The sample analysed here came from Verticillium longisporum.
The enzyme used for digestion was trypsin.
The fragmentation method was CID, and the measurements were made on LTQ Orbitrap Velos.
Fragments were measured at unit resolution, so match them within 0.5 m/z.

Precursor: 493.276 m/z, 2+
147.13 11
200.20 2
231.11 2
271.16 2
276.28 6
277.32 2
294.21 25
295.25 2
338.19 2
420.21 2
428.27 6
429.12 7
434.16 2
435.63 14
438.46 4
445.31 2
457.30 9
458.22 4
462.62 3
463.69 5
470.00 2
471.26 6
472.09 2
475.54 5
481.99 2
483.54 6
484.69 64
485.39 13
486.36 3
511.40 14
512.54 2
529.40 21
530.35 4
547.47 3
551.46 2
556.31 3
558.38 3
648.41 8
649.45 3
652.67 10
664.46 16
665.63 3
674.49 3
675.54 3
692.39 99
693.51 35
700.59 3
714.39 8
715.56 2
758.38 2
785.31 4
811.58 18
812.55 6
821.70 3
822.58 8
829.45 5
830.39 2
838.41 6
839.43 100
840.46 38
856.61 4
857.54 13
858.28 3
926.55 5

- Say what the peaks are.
  147.13: y1; 294.21: y2; 457.30: y3; 558.38: y4; 758.38: y6; 829.45: y7; 428.27: b4; 529.40: b5; 692.39: b6; 839.43: b7; 276.28: y2-H2O; 511.40: b5-H2O; 200.20: a2; 664.46: a6; 484.69: p-H2O(2+); 512.54: b5-H2O M+1; 530.35: b5 M+1; 693.51: b6 M+1; 830.39: y7 M+1; 840.46: b7 M+1

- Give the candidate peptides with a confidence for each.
  RASLTYFK
Reliability: 99%
Also possible: -

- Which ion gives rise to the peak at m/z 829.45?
  The peak at m/z 829.45 is assigned to y7, which represents the last 7 residues (ASLTYFK), charge 1+.